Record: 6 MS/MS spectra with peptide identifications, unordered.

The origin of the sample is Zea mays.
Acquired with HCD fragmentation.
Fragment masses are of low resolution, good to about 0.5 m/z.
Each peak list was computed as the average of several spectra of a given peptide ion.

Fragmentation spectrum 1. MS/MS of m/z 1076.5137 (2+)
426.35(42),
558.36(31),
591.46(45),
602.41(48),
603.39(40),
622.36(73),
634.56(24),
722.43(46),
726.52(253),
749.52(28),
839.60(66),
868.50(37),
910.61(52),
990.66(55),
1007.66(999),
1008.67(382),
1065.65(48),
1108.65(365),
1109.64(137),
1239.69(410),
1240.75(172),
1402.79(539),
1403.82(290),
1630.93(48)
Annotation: 622.36: y7-NH3 | 722.43: a6 | 726.52: y8 | 749.52: y15-H2O^2 | 839.60: y9 | 910.61: y10 | 990.66: y11-NH3 | 1007.66: y11 | 1008.67: y11+i | 1108.65: y12 | 1109.64: y12+i | 1239.69: y13 | 1240.75: y13+i | 1402.79: y14 | 1403.82: y14+i | 1630.93: y16
Best hit: FMENDIYMTPALSPGGGPVR [90%]
Mods: none
Formula: C95H146N24O29S2
Calculated monoisotopic mass: 2151.0129 Da
Order not shown by the fragments: F1-N4, D5-I6, S13-R20

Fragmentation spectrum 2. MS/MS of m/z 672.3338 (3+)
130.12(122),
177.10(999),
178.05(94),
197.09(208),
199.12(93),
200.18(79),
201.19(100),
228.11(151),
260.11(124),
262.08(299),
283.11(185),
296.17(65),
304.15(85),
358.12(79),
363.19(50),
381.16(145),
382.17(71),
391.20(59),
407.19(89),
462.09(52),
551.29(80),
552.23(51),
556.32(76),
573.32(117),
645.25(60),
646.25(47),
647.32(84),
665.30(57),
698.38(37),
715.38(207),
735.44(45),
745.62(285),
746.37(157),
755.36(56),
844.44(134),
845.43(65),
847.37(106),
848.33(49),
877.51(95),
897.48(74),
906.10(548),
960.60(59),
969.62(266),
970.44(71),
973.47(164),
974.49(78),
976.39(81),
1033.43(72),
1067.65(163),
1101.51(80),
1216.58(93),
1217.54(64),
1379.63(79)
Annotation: 130.12: y1-NH3 | 177.10: a2 | 260.11: y2 | 262.08: b3 | 358.12: y7^2 | 381.16: a4 | 391.20: b4-H2O | 551.29: y10^2 | 556.32: y5-NH3 | 573.32: y5 | 698.38: y7-NH3 | 715.38: y7 | 844.44: y8 | 845.43: y8+i | 877.51: y15^2 | 906.10: y16^2 | 973.47: y9 | 974.49: y9+i | 1101.51: y10 | 1216.58: y11 | 1217.54: y11+i | 1379.63: y12
Best hit: GFGFVQYDKEEAAQNAIK [99%]
Mods: none
Formula: C91H135N23O29
Calculated monoisotopic mass: 2013.9796 Da
Order not shown by the fragments: G1-F2, F4-Q6, Q14-A16, I17-K18

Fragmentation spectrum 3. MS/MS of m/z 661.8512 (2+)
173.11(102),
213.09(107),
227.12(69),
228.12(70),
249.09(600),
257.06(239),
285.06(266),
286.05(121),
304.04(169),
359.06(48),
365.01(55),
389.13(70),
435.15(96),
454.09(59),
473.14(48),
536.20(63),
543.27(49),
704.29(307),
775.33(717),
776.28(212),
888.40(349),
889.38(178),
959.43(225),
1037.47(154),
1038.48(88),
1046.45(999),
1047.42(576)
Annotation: 249.09: a2 | 304.04: y2 | 435.15: b4 | 704.29: y6 | 775.33: y7 | 776.28: y7+i | 888.40: y8 | 889.38: y8+i | 959.43: y9 | 1046.45: y10 | 1047.42: y10+i
Best hit: IYSALAEVATER [99%]
Mods: none
Formula: C58H95N15O20
Calculated monoisotopic mass: 1321.6878 Da
Order not shown by the fragments: I1-Y2, E7-T10, E11-R12

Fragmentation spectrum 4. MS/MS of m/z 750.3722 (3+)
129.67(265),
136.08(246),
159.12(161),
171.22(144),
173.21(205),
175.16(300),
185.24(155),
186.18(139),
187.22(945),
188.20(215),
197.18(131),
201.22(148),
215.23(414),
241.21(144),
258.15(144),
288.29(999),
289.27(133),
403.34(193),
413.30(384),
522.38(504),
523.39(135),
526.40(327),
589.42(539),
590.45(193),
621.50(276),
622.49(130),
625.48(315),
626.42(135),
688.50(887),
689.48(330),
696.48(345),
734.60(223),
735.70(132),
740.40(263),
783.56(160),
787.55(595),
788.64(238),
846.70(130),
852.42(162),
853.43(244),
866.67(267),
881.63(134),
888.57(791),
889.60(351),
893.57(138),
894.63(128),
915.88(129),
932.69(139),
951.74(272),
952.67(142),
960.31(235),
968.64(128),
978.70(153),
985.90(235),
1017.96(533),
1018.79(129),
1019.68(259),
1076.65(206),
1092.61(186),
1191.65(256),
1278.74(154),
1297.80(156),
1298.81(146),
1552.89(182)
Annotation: 159.12: Imm-W | 175.16: y1 | 258.15: b2-H2O | 288.29: y2 | 403.34: y3 | 413.30: b3 | 526.40: b4 | 589.42: y4 | 590.45: y4+i | 625.48: b5 | 626.42: b5+i | 688.50: y5 | 689.48: y5+i | 696.48: b6 | 783.56: b7 | 787.55: y6 | 788.64: y6+i | 888.57: y7 | 889.60: y7+i | 978.70: y18-H2O^2 | 1019.68: y8 | 1076.65: y9 | 1191.65: y10 | 1278.74: y11
Best hit: FQHIVASTSSN[+0.9840]GMTVVWDLR [99%]
Mods: deamidation on N11
Formula: C99H153N27O31S
Calculated monoisotopic mass: 2248.0947 Da
Order not shown by the fragments: F1-H3, T8-S9

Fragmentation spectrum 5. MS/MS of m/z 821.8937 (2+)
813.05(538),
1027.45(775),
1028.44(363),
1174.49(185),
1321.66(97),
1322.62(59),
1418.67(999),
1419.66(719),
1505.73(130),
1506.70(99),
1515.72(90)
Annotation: 813.05: parent-H2O^2 | 1027.45: y8 | 1028.44: y8+i | 1174.49: y9 | 1321.66: y10 | 1322.62: y10+i | 1418.67: y11 | 1419.66: y11+i | 1505.73: y12 | 1506.70: y12+i
Best hit: HSPFFPGYRPQFY [90%]
Mods: none
Formula: C82H103N19O18
Calculated monoisotopic mass: 1641.7728 Da
Order not shown by the fragments: P6-Y13

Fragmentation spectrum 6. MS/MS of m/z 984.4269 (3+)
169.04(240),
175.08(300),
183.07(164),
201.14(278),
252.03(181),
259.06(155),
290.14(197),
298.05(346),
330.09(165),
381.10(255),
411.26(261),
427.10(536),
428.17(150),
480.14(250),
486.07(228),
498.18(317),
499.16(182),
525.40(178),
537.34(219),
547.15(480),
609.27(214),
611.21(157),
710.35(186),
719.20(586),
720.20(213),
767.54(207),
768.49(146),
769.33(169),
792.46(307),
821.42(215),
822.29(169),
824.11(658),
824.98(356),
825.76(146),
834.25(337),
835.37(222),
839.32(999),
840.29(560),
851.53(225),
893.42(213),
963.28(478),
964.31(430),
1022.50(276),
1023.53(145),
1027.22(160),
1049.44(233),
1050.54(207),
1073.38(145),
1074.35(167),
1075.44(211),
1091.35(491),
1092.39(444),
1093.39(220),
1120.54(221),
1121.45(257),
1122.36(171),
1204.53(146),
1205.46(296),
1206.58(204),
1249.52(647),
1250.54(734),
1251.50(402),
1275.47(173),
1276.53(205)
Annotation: 175.08: y1 | 252.03: b2 | 290.14: y2 | 381.10: b3 | 480.14: b4 | 525.40: b9^2 | 547.15: y4 | 609.27: b5 | 710.35: b6 | 719.20: y6 | 720.20: y6+i | 834.25: y7 | 835.37: y7+i | 839.32: b7 | 840.29: b7+i | 963.28: y8 | 1049.44: b9 | 1074.35: y9-H2O | 1092.39: y9 | 1093.39: y9+i | 1120.54: b10 | 1121.45: y20^2 | 1205.46: y10 | 1206.58: y10+i | 1249.52: b11 | 1276.53: y11
Best hit: HNEVETEPLAEPAEEAIQ[+0.9840]EDGDQEDR [90%]; or HNEVETEPLAEPAEEAIQEDGDQ[+0.9840]EDR [5%]
Mods: deamidation on Q18
Formula: C120H183N33O54
Calculated monoisotopic mass: 2950.2588 Da
Order not shown by the fragments: H1-N2, P8-L9, P12-E15, G21-D22, Q23-E24